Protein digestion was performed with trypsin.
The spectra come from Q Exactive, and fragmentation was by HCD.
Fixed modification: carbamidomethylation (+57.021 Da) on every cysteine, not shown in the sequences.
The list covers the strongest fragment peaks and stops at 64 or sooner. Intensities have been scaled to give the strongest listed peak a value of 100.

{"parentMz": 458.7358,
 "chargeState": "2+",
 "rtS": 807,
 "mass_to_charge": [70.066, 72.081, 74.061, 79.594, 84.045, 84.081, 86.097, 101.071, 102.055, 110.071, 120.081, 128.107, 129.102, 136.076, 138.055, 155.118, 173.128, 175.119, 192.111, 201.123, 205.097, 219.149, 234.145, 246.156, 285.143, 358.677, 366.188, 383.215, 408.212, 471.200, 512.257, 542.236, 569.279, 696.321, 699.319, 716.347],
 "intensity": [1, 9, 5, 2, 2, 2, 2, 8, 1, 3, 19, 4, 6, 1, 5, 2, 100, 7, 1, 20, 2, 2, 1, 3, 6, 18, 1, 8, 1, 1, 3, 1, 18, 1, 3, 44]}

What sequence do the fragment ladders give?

The precursor sits at m/z 458.7358 with charge 2+, so the neutral mass is 915.457 Da.

y ladder, read from the C-terminal end, beginning with water plus a proton (19.018):
y1 175.119: +156.101 = R
y2 246.156: +71.037 = A
y3 383.215: +137.059 = H
y4 512.257: +129.042 = E
y5 569.279: +57.022 = G
y6 716.347: +147.068 = F
MH+ - last y ion: 200.12 = a mass that would fit L/I + S, or T + V

Result: [200.12 Da]FGEHAR, incomplete where a mass is shown.

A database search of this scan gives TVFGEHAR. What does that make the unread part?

TV accounts for the 200.12 gap (calc. 200.116).
Total: 915.456 Da calculated, 915.457 Da from the precursor.

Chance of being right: 0.99
Fragment matches: 72.081 = Imm-V, 74.061 = a1+, 84.045 = Imm-E-H2O, 102.055 = Imm-E, 110.071 = Imm-H, 120.081 = Imm-F, 173.128 = a2+, 175.119 = y1+, 201.123 = b2+, 205.097 = FG internal, 246.156 = y2+, 285.143 = y5++, 358.677 = y6++, 366.188 = y3-NH3+, 383.215 = y3+, 408.212 = y7++, 471.200 = FGEH internal, 512.257 = y4+, 569.279 = y5+, 699.319 = y6-NH3+, 716.347 = y6+